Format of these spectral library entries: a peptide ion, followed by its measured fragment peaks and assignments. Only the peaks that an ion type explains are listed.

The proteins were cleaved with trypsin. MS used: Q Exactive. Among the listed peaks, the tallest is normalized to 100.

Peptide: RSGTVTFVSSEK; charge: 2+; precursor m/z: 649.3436
102.054: 14 = E immonium
112.087: 6 = R-NH3 immonium
120.081: 52 = F immonium
129.103: 75 = y1-H2O
130.086: 44 = y1-NH3
147.113: 57 = y1
258.145: 28 = y2-H2O
276.155: 8 = y2
363.187: 18 = y3
450.218: 20 = y4
501.277: 5 = b5
584.314: 18 = b6-H2O
602.329: 30 = b6
640.827: 7 = parent-NH3 2+
721.397: 21 = a7
749.397: 59 = b7
820.467: 38 = a8
848.465: 12 = b8
917.496: 7 = b9-H2O
1123.579: 22 = y11-H2O
1151.581: 11 = b11
1297.683: 100 = parent
Certainty: 0.99

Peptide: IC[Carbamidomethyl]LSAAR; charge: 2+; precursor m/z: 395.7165
112.087: 3 = R-NH3 immonium
115.087: 3 = AA-CO internal
131.082: 1 = SA-CO internal
133.043: 14 = C(cam) immonium
143.082: 2 = AA internal
158.093: 13 = y1-NH3
159.076: 4 = SA internal
173.128: 1 = LS-CO internal
175.119: 31 = y1
183.112: 8 = LS-H2O internal
201.124: 2 = LS internal
229.130: 16 = y2-NH3
230.114: 2 = SAA internal
246.127: 33 = a2
246.155: 6 = y2
254.149: 7 = LSA-H2O internal
272.159: 1 = LSA internal
274.122: 19 = b2
300.166: 8 = y3-NH3
317.194: 7 = y3
330.167: 2 = y6-H2O 2+
343.144: 5 = C[Carbamidomethyl]LS-H2O internal
343.199: 1 = LSAA internal
361.154: 5 = C[Carbamidomethyl]LS internal
404.226: 54 = y4
499.297: 4 = y5-H2O
500.284: 6 = y5-NH3
517.310: 88 = y5
659.329: 4 = y6-H2O
660.310: 2 = y6-NH3
677.340: 100 = y6
Certainty: 0.99

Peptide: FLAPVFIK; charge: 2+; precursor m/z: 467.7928
120.081: 100 = F immonium
129.103: 15 = y1-H2O
130.087: 4 = y1-NH3
141.102: 2 = AP-CO internal
147.113: 9 = y1
157.133: 2 = LA-CO internal
169.097: 4 = AP internal
169.134: 8 = PV-CO internal
185.128: 3 = LA internal
197.129: 13 = PV internal
233.165: 39 = a2
242.186: 3 = y2-H2O
247.145: 1 = VF internal
260.196: 3 = y2
261.160: 12 = b2
268.165: 4 = APV internal
344.197: 14 = PVF internal
407.265: 10 = y3
415.234: 8 = APVF internal
457.280: 4 = PVFI internal
500.323: 3 = a5
506.334: 2 = y4
528.317: 1 = b5
603.388: 12 = y5
674.424: 10 = y6
Certainty: 0.99

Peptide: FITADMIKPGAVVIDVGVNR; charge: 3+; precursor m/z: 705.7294
104.053: 10 = M immonium
120.081: 97 = F immonium
155.081: 4 = PG internal
158.092: 5 = y1-NH3
173.092: 3 = TA internal
175.119: 15 = y1
197.129: 5 = IT-H2O internal
215.139: 3 = IT internal
219.080: 5 = DM-CO internal
226.119: 7 = PGA internal
228.135: 28 = GAV internal
233.165: 84 = a2
242.187: 7 = IK internal
247.075: 3 = DM internal
261.160: 16 = b2
288.119: 44 = TAD internal
318.111: 4 = ADM internal
325.187: 7 = PGAV internal
360.157: 3 = DMI internal
362.211: 3 = b3
419.158: 13 = TADM internal
424.256: 7 = PGAVV internal
445.250: 6 = y4
544.323: 40 = y5
659.346: 20 = y6
772.430: 9 = y7
871.497: 5 = y8
1195.685: 100 = y12
1323.784: 7 = y13
Certainty: 0.99

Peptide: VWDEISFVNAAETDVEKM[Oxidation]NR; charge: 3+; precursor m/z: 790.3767
102.056: 9 = E immonium
120.081: 77 = F immonium
159.092: 89 = W immonium
175.120: 13 = y1
257.125: 12 = NAA internal
258.161: 100 = a2
285.155: 12 = VNA internal
286.156: 66 = b2
289.162: 12 = y2
316.165: 8 = SFV-H2O internal
334.177: 14 = SFV internal
358.162: 32 = DEI internal
361.187: 11 = FVN internal
372.201: 11 = y3-CH4SO
401.183: 60 = b3
431.155: 29 = WDE internal
436.197: 9 = y3
445.195: 14 = DEIS internal
500.295: 18 = y4-CH4SO
530.226: 16 = b4
564.291: 20 = y4
604.782: 9 = y10 2+
629.336: 17 = y5-CH4SO
693.337: 18 = y5
728.406: 39 = y6-CH4SO
792.409: 22 = y6
843.431: 15 = y7-CH4SO
907.434: 15 = y7
944.483: 52 = y8-CH4SO
1008.480: 45 = y8
1042.477: 5 = y18 2+
1073.525: 62 = y9-CH4SO
1137.524: 37 = y9
1144.560: 76 = y10-CH4SO
1208.557: 59 = y10
1215.602: 37 = y11-CH4SO
1279.600: 21 = y11
1329.639: 80 = y12-CH4SO
1376.610: 10 = y12-NH3
1393.643: 58 = y12
1428.707: 26 = y13-CH4SO
1492.697: 29 = y13
1662.807: 9 = y15-CH4SO
1726.807: 30 = y15
Certainty: 0.99

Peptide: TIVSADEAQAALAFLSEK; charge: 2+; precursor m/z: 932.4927
101.070: 36 = Q immonium
102.056: 3 = E immonium
120.081: 19 = F immonium
129.103: 22 = y1-H2O
130.087: 8 = y1-NH3
147.113: 19 = y1
187.144: 100 = a2
197.129: 13 = b2-H2O
215.140: 61 = b2
256.167: 6 = AAL internal
258.146: 8 = y2-H2O
271.139: 2 = AQA internal
274.104: 9 = SAD internal
276.160: 2 = y2
296.198: 4 = b3-H2O
314.208: 5 = b3
316.115: 5 = ADE internal
332.199: 3 = LAF internal
363.191: 19 = y3
371.232: 3 = IVSA internal
373.172: 2 = VSAD internal
454.267: 5 = b5-H2O
476.272: 10 = y4
623.340: 15 = y5
694.378: 14 = y6
807.456: 9 = y7
878.502: 9 = y8
949.532: 11 = y9
1148.613: 5 = y11
1224.604: 16 = b13-NH3
1277.653: 5 = y12
Certainty: 0.99